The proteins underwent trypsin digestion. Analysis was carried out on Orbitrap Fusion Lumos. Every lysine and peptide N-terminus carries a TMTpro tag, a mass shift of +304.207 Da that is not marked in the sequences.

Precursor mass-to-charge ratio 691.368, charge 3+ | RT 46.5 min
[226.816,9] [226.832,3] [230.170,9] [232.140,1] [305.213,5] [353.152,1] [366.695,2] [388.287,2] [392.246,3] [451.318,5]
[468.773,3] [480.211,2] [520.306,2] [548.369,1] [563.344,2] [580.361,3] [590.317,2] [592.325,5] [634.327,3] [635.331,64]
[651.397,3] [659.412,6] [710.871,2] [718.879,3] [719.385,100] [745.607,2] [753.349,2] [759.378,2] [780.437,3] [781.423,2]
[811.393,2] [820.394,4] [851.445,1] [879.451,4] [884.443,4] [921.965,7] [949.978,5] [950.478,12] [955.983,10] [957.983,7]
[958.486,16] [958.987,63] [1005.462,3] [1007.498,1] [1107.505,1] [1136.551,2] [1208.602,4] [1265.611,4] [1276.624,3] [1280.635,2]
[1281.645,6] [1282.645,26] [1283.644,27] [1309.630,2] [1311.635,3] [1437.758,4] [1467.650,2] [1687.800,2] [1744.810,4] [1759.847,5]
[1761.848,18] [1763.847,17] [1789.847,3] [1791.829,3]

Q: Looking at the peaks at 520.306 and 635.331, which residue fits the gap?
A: The residue matching the gap of 115.025 is aspartate (D), residue mass 115.027.

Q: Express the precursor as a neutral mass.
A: Taking the proton mass 1.00728 off the m/z and then multiplying by 3 gives 2071.082 Da.

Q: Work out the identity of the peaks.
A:
y1 +K: 451.318
y2 +E: 580.361
y3 +A: 651.397
y4 +E: 780.437
y5²⁺ +R: 468.773
y9: 1437.758
y9²⁺: 719.385
b1 +S: 392.246
b2 +Q: 520.306
b3 +D: 635.331
b5 +PF: 879.451
b7 +QE: 1136.551
b11²⁺: 811.393
y9-NH3²⁺: 710.871
intact tag: 305.213

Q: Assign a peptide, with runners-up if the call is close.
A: SQDPFQEREAEK
Estimated probability: 0.99
Alternatives: none in contention

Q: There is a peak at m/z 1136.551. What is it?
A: m/z 1136.551 is due to b7, that is, the first 7 residues (SQDPFQE), charge 1+.